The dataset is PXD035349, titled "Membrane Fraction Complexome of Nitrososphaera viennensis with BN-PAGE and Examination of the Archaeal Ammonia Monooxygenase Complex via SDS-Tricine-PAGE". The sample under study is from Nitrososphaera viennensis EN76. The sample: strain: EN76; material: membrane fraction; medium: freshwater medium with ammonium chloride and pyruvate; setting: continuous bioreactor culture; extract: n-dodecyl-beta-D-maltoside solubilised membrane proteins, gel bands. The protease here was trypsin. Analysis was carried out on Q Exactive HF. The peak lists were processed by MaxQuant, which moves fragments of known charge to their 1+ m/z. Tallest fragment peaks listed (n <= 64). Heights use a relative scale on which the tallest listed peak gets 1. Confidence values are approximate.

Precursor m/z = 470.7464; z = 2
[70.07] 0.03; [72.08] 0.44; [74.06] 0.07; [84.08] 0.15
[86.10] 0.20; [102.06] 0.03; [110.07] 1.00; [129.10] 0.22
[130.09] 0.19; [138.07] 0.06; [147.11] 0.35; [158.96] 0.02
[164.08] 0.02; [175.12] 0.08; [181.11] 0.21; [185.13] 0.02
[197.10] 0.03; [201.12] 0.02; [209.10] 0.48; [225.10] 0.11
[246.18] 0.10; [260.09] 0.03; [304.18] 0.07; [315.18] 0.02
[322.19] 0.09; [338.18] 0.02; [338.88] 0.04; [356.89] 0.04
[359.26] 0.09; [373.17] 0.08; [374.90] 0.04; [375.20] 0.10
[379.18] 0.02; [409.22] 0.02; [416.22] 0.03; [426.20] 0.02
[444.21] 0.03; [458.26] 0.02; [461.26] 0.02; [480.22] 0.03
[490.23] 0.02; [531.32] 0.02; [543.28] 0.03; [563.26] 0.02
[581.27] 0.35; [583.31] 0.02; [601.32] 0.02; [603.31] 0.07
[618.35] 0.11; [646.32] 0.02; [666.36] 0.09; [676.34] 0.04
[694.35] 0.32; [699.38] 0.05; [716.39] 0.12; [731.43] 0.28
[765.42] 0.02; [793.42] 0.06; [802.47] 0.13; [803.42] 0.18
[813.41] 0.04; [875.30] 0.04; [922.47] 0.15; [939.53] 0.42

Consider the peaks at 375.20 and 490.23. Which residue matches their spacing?
The peaks are 115.03 apart, matching aspartate (D) with residue mass 115.03.

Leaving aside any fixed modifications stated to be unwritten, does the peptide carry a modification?
No, none.

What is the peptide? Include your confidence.
* HSIIDAER, almost certain, 99%

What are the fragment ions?
y1 = 175.12 | y3 = 375.20 | y4 = 490.23 | y5 = 603.31 | y6 = 716.39 | b2 = 225.10 | b3 = 338.18 | a2 = 197.10 | imm(L/I) = 86.10 | imm(E) = 102.06 | imm(H) = 110.07